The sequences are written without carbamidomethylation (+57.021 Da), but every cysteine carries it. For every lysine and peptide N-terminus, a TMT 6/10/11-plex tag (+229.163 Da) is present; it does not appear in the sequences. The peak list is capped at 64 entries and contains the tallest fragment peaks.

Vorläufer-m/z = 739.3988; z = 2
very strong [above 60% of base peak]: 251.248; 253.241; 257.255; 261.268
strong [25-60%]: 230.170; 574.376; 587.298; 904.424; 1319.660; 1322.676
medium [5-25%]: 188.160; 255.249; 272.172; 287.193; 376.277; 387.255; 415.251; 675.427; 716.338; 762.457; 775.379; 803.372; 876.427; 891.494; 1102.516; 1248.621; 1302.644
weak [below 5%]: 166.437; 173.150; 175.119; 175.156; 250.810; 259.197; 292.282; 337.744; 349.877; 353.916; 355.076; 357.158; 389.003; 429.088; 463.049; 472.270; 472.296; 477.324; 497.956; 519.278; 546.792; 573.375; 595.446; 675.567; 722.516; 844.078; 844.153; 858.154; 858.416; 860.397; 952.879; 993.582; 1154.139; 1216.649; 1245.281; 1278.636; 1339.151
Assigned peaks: 230.170 = intact tag; 259.197 = a1; 287.193 = b1; 376.277 = y1; 387.255 = a2; 415.251 = b2; 472.270 = b3; 477.324 = y2; 574.376 = y3; 587.298 = b4; 675.427 = y4; 716.338 = b5; 762.457 = y5; 775.379 = a6; 803.372 = b6; 876.427 = a7; 891.494 = y6; 904.424 = b7; 1102.516 = b9
Interpretation: GQGDESTPTK
Estimated confidence: confident
PTMs: only the fixed ones
Elemental formula: C56[13C]8H106N14[15N]2O23
Calculated monoisotopic mass: 1476.7826 Da
Precursor mass error: +0.3 ppm
Backbone bonds with an ion: 9 of 9
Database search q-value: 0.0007
Protein match: Endonuclease/exonuclease/phosphatase domain-containing protein (MGAL_10B017030, A0A8B6C964)
Species: Mytilus galloprovincialis
Measured neutral mass: 1476.783 Da
Order taken from the database: none

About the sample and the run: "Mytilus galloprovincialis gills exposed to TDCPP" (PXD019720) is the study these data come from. Sample origin: Mytilus galloprovincialis. Recorded for this sample: run type: fraction series; material: gills; mixed conditions: control, solvent control (acetone) and TDCPP 10 µg/L at 7 and 28 days; extract: high pH reversed-phase peptide fraction; fraction: fraction 1. Enzyme: trypsin. For these measurements the instrument was LTQ Orbitrap Elite.